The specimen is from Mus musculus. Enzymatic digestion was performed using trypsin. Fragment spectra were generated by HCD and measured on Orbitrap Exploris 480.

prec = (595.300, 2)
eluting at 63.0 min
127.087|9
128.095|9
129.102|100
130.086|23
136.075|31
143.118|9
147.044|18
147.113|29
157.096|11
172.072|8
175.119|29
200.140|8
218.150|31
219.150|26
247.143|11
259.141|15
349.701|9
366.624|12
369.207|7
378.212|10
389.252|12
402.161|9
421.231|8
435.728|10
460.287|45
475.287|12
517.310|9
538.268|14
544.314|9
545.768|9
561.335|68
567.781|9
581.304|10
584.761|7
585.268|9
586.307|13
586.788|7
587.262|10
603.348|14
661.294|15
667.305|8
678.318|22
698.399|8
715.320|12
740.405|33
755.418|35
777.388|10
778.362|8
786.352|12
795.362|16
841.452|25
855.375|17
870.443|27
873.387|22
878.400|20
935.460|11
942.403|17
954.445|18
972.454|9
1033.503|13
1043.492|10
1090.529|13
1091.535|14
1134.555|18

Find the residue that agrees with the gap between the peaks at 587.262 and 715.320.
The residue matching the gap of 128.058 is glutamine (Q), residue mass 128.059.

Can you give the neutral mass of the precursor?
1188.585 Da; that is (m/z − 1.00728) times 2.

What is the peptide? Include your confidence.
GGSFTHQASVAK
Match probability: 99%

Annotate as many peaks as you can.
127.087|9 none
128.095|9 none
129.102|100 y1-H2O
130.086|23 y1-NH3
136.075|31 none
143.118|9 none
147.044|18 none
147.113|29 y1
157.096|11 none
172.072|8 none
175.119|29 none
200.140|8 y2-H2O
218.150|31 y2
219.150|26 none
247.143|11 none
259.141|15 none
349.701|9 none
366.624|12 none
369.207|7 none
378.212|10 none
389.252|12 none
402.161|9 none
421.231|8 y8++
435.728|10 none
460.287|45 none
475.287|12 y5
517.310|9 none
538.268|14 none
544.314|9 none
545.768|9 none
561.335|68 none
567.781|9 none
581.304|10 none
584.761|7 none
585.268|9 none
586.307|13 none
586.788|7 precursor-NH3++
587.262|10 b6
603.348|14 y6
661.294|15 none
667.305|8 none
678.318|22 none
698.399|8 none
715.320|12 b7
740.405|33 y7
755.418|35 none
777.388|10 none
778.362|8 none
786.352|12 b8
795.362|16 none
841.452|25 y8
855.375|17 b9-H2O
870.443|27 none
873.387|22 b9
878.400|20 none
935.460|11 none
942.403|17 none
954.445|18 b10-H2O
972.454|9 b10
1033.503|13 none
1043.492|10 b11
1090.529|13 none
1091.535|14 none
1134.555|18 none

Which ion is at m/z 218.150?
The ion observed at m/z 218.150 is y2. It represents the last 2 residues (AK), charge 1+.

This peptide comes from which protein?
Tripeptidyl-peptidase 1 (Tpp1, O89023), residues 247 to 258 (shared; other genes: 1).

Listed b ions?
b6, b7, b8, b9, b10 and b11.

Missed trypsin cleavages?
It has none.